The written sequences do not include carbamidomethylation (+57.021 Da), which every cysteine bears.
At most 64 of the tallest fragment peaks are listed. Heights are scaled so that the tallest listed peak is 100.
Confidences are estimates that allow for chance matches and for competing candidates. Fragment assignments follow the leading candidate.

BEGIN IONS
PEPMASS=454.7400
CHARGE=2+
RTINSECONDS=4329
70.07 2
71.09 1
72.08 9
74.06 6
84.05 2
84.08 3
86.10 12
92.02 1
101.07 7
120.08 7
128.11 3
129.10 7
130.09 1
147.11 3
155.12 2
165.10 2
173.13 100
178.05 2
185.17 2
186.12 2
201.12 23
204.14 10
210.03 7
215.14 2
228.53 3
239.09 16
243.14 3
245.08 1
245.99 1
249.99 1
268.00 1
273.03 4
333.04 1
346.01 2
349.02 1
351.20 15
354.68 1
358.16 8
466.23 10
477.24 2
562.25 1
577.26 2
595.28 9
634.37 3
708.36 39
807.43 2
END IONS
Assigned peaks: 147.11: y1, 204.14: y2, 351.20: y3, 466.23: y4, 595.28: y5, 708.36: y6, 354.68: y6²⁺, 807.43: y7, 201.12: b2, 129.10: y1-H2O, 130.09: y1-NH3, 186.12: y2-H2O, 577.26: y5-H2O, 74.06: a1, 173.13: a2, 215.14: internal LE-CO, 243.14: internal LE, 245.08: internal ED, 358.16: internal LED, 72.08: Imm-V, 84.05: Imm-E-H2O, 84.08: Imm-K-NH3, 86.10: Imm-L/I, 120.08: Imm-F
Candidates, best first: {"TVLEDFGK": "99%"}
Modified residues: none
Molecular formula: C41H65N9O14
Theoretical neutral mass: 907.4651 Da
Precursor neutral mass: 907.465 Da

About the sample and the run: Proteins were proteolysed with trypsin. Source instrument: Q Exactive.